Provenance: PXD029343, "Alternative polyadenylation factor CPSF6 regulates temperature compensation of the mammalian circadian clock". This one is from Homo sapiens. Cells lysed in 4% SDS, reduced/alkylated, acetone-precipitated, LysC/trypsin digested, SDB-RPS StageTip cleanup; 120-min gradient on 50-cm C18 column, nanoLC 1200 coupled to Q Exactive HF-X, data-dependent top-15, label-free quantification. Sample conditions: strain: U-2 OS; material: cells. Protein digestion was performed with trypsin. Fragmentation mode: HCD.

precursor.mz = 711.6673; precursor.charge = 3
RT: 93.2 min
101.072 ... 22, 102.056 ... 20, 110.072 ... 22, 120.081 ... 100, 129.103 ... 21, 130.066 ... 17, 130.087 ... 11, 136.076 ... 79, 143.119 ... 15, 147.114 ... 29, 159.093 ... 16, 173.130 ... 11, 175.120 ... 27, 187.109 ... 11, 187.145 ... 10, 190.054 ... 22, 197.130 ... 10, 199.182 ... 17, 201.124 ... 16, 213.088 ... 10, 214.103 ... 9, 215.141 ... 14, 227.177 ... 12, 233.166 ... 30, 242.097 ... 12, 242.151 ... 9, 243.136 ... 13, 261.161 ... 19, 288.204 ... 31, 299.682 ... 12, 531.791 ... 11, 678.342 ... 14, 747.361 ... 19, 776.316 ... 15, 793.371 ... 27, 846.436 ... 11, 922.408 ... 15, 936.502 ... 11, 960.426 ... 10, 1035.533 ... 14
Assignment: FLDPDM[Oxidation]YSLLEDSTSDLR
Confidence: 90%
Also possible: none
Molecular formula: C92H141N21O35S | Calculated mass: 2131.9620 Da | Matched intensity: 57% | Bond coverage: 6 of 17 | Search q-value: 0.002 | Protein's organism: Homo sapiens
Identified fragments: y1 at 175.12; y2 at 288.20; y6 at 678.34; y7 at 793.37; y8 at 922.41; b2 at 261.16; a2 at 233.17; int. SL-28 at 173.13; int. LL-28 at 199.18; int. SL at 201.12; int. DP at 213.09; int. LE-28 at 215.14; int. LL at 227.18; int. LE at 243.14; imm. E at 102.06; imm. F at 120.08; imm. Y at 136.08